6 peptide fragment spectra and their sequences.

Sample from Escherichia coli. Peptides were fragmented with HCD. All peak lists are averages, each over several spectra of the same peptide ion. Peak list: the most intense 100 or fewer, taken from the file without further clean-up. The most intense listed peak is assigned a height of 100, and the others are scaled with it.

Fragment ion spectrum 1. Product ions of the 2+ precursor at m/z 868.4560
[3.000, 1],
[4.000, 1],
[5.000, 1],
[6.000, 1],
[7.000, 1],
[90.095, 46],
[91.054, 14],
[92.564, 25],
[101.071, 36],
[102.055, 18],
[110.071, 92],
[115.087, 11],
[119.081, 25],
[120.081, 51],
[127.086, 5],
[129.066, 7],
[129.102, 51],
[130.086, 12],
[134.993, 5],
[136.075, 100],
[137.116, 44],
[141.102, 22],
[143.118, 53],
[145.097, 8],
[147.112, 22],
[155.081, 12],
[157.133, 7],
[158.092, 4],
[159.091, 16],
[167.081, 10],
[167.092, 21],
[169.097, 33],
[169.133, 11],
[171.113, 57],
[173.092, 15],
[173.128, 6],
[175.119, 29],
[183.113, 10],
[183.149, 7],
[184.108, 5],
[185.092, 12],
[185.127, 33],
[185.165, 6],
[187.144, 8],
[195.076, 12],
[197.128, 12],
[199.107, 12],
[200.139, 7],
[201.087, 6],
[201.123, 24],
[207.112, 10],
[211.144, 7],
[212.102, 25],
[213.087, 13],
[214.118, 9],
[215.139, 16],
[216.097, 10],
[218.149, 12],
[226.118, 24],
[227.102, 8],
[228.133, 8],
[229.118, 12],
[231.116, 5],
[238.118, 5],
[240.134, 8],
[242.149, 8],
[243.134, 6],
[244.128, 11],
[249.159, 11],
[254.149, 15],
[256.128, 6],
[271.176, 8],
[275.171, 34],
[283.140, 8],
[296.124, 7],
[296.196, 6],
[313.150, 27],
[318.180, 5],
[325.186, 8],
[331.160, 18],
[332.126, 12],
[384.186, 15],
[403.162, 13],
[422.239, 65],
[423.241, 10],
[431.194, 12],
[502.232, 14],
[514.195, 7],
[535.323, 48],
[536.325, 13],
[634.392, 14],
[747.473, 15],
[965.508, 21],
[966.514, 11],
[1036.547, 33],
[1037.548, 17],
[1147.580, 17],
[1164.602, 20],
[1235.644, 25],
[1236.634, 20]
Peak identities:
101.071: immonium Q
120.081: immonium F
129.102: y1-H2O
130.086: y1-NH3
143.118: a2
147.112: y1
171.113: b2
200.139: y2-H2O
201.123: y2-NH3
218.149: y2
254.149: b3-H2O
275.171: y3
313.150: TQT-H2O internal
318.180: IFG internal
331.160: TQT internal
332.126: CDL internal
403.162: ACDL internal
422.239: y4
423.241: y4+i
431.194: CDLV internal
535.323: y5
536.325: y5+i
634.392: y6
747.473: y7
965.508: y9
966.514: y9+i
1036.547: y10
1037.548: y10+i
1147.580: y11-NH3
1164.602: y11
1235.644: y12
1236.634: y12+i
Suggested sequence: AVTQTAQACDLVIFGAK [firm, 99%]
Theoretical neutral mass: 1734.8975 Da

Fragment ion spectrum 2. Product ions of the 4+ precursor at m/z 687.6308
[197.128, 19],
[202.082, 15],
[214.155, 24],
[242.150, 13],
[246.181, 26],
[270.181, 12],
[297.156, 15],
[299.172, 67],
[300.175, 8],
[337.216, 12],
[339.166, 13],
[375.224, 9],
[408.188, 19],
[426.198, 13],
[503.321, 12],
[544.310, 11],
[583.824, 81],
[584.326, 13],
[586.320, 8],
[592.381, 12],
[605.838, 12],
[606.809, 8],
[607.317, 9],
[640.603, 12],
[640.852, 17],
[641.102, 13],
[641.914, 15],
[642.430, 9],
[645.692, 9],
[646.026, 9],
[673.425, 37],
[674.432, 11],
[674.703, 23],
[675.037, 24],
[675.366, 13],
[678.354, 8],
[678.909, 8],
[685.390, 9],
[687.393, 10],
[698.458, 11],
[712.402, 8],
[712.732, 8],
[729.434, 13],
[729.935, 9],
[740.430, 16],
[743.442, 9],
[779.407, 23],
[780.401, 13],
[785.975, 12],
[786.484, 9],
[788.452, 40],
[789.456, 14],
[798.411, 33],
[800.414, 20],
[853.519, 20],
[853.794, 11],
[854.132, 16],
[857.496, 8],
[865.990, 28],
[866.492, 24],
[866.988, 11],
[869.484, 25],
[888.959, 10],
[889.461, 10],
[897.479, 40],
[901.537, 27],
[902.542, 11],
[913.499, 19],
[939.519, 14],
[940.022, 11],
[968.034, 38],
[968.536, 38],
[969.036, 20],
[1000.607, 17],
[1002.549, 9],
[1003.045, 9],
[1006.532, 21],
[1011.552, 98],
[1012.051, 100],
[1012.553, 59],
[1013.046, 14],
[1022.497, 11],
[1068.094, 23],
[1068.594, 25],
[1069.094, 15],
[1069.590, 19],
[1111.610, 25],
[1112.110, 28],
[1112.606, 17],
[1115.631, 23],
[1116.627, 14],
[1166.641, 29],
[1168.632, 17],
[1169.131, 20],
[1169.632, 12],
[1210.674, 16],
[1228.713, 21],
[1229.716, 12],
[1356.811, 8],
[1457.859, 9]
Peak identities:
202.082: NS internal
214.155: QL-CO internal
242.150: QL internal
246.181: y2
299.172: b3
300.175: b3+i
337.216: y6^2
375.224: y3
503.321: y4
645.692: y17^3
646.026: y17^3+i
673.425: y6
674.432: y6+i
674.703: y18^3
675.037: y18^3+i
675.366: y18^3+2i
678.909: y12^2
712.402: y19^3
712.732: y19^3+i
729.434: y13^2
729.935: y13^2+i
785.975: y14^2
786.484: y14^2+i
788.452: y7
789.456: y7+i
865.990: y15^2
866.492: y15^2+i
866.988: y15^2+2i
901.537: y8
902.542: y8+i
939.519: y16^2
940.022: y16^2+i
968.034: y17^2
968.536: y17^2+i
969.036: y17^2+2i
1000.607: y9
1002.549: y18-H2O^2
1003.045: y18-H2O^2+i
1011.552: y18^2
1012.051: y18^2+i
1012.553: y18^2+2i
1013.046: y18^2+3i
1068.094: y19^2
1068.594: y19^2+i
1069.094: y19^2+2i
1069.590: y19^2+3i
1111.610: y20^2
1112.110: y20^2+i
1112.606: y20^2+2i
1115.631: y10
1116.627: y10+i
1168.632: y21^2
1169.131: y21^2+i
1169.632: y21^2+2i
1228.713: y11
1229.716: y11+i
1356.811: y12
1457.859: y13
Suggested sequence: AVQLNSLSGFC(+57.02)LTKLDVLDGLKEVK [firm, 99%]
Theoretical neutral mass: 2746.4939 Da

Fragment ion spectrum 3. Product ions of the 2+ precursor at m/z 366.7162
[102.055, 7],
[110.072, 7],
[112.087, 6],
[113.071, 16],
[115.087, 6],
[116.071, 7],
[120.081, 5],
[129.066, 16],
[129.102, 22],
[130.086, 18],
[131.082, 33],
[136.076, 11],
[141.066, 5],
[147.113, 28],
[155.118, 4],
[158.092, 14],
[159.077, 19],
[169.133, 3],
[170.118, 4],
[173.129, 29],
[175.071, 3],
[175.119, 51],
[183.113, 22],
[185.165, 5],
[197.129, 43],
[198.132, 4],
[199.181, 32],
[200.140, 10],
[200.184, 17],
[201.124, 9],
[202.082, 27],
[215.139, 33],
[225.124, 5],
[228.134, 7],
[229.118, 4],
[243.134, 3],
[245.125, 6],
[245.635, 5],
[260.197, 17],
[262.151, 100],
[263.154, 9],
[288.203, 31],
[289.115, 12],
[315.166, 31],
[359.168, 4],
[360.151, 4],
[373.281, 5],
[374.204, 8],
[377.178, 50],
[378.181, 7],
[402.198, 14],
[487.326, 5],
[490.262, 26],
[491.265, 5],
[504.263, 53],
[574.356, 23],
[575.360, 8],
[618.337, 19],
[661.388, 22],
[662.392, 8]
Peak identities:
129.102: y1-H2O
130.086: y1-NH3
131.082: a2
141.066: b2-H2O
147.113: y1
159.077: b2
260.197: y2
360.151: b4
373.281: y3
487.326: y4
574.356: y5
575.360: y5+i
661.388: y6
662.392: y6+i
Suggested sequence: ASSNLIK [firm, 99%]
Theoretical neutral mass: 731.4178 Da

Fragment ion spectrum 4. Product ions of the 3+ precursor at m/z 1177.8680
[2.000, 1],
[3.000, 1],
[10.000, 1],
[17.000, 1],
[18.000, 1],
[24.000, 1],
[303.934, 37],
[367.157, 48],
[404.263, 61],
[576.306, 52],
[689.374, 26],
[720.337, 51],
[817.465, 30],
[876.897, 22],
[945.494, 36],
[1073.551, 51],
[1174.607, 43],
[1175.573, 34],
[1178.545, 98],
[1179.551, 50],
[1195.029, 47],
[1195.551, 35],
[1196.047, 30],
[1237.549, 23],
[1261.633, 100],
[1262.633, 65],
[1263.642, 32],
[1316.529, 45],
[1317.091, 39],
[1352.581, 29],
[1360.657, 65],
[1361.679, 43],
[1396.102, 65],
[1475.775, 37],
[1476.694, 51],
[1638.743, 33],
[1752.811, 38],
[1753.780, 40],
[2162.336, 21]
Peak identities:
404.263: y3
576.306: y5
689.374: y6
817.465: y7
876.897: y15^2
945.494: y8
1073.551: y9
1174.607: y10
1195.029: y21^2
1261.633: y11
1262.633: y11+i
1263.642: y11+2i
1360.657: y12
1361.679: y12+i
1475.775: y13
1638.743: y14
1752.811: y15
Suggested sequence: DEPGTEISAGWGSNSYQNYDVSTQQQLGDKTR [good, 90%]
Theoretical neutral mass: 3530.5822 Da

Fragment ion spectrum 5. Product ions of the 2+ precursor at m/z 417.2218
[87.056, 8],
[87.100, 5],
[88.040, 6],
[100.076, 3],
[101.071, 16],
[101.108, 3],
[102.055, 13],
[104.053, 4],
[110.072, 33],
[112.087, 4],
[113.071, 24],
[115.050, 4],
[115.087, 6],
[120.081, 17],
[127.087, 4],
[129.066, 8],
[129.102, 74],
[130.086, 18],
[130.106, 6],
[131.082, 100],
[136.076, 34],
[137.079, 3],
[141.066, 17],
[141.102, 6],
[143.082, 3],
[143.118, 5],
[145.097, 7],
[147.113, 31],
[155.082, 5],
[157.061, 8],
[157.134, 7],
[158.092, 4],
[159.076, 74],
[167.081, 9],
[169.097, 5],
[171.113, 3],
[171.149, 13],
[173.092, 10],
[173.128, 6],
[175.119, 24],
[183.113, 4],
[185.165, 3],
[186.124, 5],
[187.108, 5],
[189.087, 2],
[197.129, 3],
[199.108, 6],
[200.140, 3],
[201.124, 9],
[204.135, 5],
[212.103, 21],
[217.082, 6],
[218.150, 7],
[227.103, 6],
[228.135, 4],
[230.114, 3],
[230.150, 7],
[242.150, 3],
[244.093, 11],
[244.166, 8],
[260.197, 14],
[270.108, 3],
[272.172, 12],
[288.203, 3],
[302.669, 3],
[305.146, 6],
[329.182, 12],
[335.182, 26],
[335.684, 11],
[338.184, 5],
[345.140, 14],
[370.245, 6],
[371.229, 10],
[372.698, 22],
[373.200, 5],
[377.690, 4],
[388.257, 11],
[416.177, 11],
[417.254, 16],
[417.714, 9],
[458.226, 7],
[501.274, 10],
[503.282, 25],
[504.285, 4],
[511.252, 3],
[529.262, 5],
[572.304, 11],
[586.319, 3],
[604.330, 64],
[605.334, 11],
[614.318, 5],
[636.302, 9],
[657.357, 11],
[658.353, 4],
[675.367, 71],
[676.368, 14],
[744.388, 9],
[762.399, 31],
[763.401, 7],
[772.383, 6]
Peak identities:
88.040: immonium D
101.071: immonium Q
101.108: immonium K
129.102: y1-H2O
130.086: y1-NH3
130.106: y1-H2O+i
131.082: a2
141.066: b2-H2O
145.097: AT-CO internal
147.113: y1
155.082: AT-H2O internal
159.076: b2
173.092: AT internal
189.087: TD-CO internal
212.103: b3-H2O
217.082: TD internal
230.114: b3
242.150: QL internal
244.093: DQ internal
260.197: y2
302.669: y5^2
329.182: y6-H2O^2
338.184: y6^2
345.140: TDQ internal
370.245: y3-H2O
371.229: y3-NH3
372.698: y7-H2O^2
373.200: y7-H2O^2+i
388.257: y3
416.177: ATDQ internal
458.226: TDQL internal
503.282: y4
504.285: y4+i
586.319: y5-H2O
604.330: y5
605.334: y5+i
657.357: y6-H2O
658.353: y6-H2O+i
675.367: y6
676.368: y6+i
744.388: y7-H2O
762.399: y7
763.401: y7+i
Suggested sequence: ASATDQLK [firm, 99%]
Theoretical neutral mass: 832.4290 Da

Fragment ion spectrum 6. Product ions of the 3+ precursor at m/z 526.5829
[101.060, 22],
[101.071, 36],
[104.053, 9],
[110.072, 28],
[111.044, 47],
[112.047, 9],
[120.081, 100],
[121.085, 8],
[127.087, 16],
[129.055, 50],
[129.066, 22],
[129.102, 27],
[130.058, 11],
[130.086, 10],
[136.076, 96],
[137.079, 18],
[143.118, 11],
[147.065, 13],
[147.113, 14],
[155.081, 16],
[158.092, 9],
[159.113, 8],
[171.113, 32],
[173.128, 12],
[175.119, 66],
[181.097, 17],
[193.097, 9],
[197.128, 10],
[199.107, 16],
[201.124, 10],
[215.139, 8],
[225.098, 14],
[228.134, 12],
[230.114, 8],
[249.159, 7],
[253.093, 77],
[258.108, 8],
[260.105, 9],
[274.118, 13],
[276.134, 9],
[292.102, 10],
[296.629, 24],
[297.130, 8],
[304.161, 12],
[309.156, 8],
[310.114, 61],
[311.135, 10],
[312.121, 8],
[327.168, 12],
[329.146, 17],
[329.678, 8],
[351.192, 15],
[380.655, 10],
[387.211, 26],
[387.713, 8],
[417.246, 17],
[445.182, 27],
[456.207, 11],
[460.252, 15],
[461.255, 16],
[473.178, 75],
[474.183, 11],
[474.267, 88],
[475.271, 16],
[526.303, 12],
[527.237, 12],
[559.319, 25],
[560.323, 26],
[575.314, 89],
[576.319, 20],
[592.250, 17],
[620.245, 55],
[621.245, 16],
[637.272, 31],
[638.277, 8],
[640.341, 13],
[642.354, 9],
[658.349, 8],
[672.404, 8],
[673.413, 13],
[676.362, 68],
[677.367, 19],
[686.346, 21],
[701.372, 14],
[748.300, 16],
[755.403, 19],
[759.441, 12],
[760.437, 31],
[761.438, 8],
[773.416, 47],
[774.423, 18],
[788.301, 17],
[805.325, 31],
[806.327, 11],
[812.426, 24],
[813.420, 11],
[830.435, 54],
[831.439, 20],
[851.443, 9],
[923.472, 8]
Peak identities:
101.071: immonium Q
110.072: immonium H
120.081: immonium F
121.085: immonium F+i
127.087: GP-CO internal
136.076: immonium Y
137.079: immonium Y+i
143.118: GL-CO internal
155.081: GP internal
158.092: y1-NH3
171.113: GL internal
175.119: y1
181.097: PT-H2O internal
199.107: PT internal
225.098: a2
253.093: b2
276.134: FQ internal
292.102: b3-H2O
304.161: y2
310.114: b3
311.135: YF internal
329.678: y6-H2O^2
387.211: y7^2
387.713: y7^2+i
417.246: y3
445.182: a4
473.178: b4
474.183: b4+i
474.267: y4
475.271: y4+i
575.314: y5
576.319: y5+i
592.250: a5
620.245: b5
621.245: b5+i
658.349: y6-H2O
676.362: y6
677.367: y6+i
748.300: b6
755.403: y7-H2O
773.416: y7
774.423: y7+i
788.301: b7-NH3
805.325: b7
806.327: b7+i
812.426: y8-H2O
813.420: y8-H2O+i
830.435: y8
831.439: y8+i
Suggested sequence: DHGYFQGPTTGLER [firm, 99%]
Theoretical neutral mass: 1576.7270 Da